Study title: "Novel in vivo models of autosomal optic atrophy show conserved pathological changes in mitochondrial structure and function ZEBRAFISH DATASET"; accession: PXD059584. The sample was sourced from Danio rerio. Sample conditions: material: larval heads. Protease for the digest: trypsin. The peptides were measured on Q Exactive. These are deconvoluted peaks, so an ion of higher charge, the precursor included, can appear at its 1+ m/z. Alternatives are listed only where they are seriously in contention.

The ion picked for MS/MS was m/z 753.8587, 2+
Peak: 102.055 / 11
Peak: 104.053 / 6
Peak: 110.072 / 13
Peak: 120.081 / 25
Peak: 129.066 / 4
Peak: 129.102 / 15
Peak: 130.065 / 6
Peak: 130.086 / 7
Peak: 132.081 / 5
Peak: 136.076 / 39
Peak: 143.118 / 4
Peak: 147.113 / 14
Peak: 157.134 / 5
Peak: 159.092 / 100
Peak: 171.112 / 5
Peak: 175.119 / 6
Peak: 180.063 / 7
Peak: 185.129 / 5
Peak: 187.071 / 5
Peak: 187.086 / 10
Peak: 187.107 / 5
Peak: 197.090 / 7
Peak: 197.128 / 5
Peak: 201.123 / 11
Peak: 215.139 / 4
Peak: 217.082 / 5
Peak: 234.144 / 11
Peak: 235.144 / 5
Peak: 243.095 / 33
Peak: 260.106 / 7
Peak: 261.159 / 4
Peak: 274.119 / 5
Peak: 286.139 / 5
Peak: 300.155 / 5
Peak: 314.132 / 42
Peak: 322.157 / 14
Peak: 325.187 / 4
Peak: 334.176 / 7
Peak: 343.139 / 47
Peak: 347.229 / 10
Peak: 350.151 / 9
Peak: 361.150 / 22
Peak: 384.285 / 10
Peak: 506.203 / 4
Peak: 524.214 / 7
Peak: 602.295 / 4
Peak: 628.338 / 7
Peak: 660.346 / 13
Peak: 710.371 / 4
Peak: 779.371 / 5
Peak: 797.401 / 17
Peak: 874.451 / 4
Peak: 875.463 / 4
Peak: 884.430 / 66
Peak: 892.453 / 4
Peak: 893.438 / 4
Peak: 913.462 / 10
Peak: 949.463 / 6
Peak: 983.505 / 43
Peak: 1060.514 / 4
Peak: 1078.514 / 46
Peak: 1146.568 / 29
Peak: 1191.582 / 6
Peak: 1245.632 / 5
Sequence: SSWYVSSFSELSK
Estimated confidence: secure
Could also be: none in contention
Molecular formula: C69H99N15O23
Mass error: -0.6 ppm
Explained intensity: 60%
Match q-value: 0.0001
Protein's organism: Danio rerio
Residues whose order the peaks leave open: S1-W3, F8-E10
Explained peaks: 102.055 imm E, 120.081 imm F, 129.102 y1-H2O, 130.086 y1-NH3, 136.076 imm Y, 147.113 y1, 159.092 imm W, 187.107 int VS, 201.123 int LS, 217.082 int SE, 234.144 y2, 274.119 int SW, 322.157 int WY-CO, 343.139 b3-H2O, 347.229 y3, 350.151 int WY, 361.150 b3, 506.203 b4-H2O, 524.214 b4, 710.371 y6, 797.401 y7, 884.430 y8, 983.505 y9, 1146.568 y10